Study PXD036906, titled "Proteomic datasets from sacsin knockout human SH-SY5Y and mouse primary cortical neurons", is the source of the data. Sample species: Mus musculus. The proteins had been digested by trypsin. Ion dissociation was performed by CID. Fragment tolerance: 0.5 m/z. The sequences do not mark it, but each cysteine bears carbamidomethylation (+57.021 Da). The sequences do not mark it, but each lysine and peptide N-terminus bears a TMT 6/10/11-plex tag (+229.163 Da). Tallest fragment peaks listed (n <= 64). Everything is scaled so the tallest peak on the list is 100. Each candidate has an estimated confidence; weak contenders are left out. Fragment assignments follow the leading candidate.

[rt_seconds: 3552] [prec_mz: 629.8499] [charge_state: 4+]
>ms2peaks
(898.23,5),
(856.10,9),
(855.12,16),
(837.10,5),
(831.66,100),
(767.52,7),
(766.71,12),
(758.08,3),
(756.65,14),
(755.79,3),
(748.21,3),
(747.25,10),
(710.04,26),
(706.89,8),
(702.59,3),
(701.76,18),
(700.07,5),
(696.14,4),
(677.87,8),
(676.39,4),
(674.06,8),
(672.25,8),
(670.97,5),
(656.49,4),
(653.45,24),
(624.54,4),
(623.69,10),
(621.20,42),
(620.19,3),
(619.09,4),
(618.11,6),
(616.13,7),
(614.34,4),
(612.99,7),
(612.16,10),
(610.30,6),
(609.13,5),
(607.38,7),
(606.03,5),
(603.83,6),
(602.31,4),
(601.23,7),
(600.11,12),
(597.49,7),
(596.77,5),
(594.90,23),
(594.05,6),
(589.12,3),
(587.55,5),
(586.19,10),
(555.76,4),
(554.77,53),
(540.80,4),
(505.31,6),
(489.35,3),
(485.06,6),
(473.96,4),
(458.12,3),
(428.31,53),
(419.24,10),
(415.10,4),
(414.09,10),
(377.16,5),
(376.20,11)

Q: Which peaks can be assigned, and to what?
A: y4+ 414.09, y5+ 485.06, y6+ 600.11, y9+ 855.12, y9++ 428.31, b7++ 653.45, b8++ 710.04, b9++ 766.71, b10++ 831.66, y9-H2O++ 419.24, y9+ 13C 856.10

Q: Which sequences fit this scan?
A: YIKDDVILNEPSADAPAAR
Confidence in the match: high, 99%

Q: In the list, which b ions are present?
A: b7, b8, b9 and b10.

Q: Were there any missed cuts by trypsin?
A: 1, after K3.